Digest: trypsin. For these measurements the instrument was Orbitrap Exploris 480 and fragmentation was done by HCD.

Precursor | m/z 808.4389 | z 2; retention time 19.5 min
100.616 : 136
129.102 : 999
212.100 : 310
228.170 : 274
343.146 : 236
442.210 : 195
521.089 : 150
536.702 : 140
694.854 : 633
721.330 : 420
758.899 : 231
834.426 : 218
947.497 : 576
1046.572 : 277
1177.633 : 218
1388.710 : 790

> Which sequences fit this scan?
VKPNMVLITDESAAK (confidence 99%)

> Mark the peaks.
y7 721.330, y8 834.426, y9 947.497, y10 1046.572, y11 1177.633, y13 1388.710, y13 2+ 694.854, y14 2+ 758.899, b2 228.170, y1-H2O 129.102, internal PNMV 442.210

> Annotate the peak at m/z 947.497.
m/z 947.497, ion y9, the last 9 residues (LITDESAAK), charge 1+.

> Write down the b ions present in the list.
b2.